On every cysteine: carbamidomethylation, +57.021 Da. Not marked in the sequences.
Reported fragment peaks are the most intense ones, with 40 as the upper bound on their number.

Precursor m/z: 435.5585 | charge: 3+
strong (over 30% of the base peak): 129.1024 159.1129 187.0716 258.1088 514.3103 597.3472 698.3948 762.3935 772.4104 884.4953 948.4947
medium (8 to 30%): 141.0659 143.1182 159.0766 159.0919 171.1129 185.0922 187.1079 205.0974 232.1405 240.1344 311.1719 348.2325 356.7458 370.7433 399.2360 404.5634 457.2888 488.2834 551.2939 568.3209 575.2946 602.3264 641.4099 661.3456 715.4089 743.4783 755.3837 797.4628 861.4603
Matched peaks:
y2+ +GR 232.1405
y4+ +PK 457.2888
y5+ +G 514.3103
y6+ +M(ox) 661.3456
y7+ +T 762.3935
y8+ +V 861.4603
y9+ +S 948.4947
b2+ +AD 187.0716
b3+ +A 258.1088
y6-CH4SO+ 597.3472
y7-CH4SO+ 698.3948
y8-CH4SO+ 797.4628
y9-CH4SO+ 884.4953
y11-NH3++ 551.2939
a2+ 159.0766
Top candidate: ADAVSVTM(ox)GPKGR
How sure: 99%
Modified residues: oxidation on M8
Elemental formula: C53H93N17O19S
Theoretical neutral mass: 1303.6554 Da
Matched intensity: 55%
Bond coverage: 9 of 12
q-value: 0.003
Source protein: Chaperonin homolog Hsp-60, mitochondrial (hsp-60, P50140)
Measured neutral mass: 1303.654 Da

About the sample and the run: The material is from Caenorhabditis elegans. Conditions of this sample: strain: syp-4::ha(ie29); gfp::cosa-1(meIs8); genotype: HA-tagged SYP-4, GFP-tagged COSA-1; material: meiotic nuclei from germline; time: young adult (48 hours after L1); medium: peptone-enriched nematode growth medium with E. coli OP50; treatment: bait: anti-HA antibody (SYP-4::HA); extract: anti-HA immunoprecipitation, in-gel digestion. Enzyme used for proteolysis: chymotrypsin.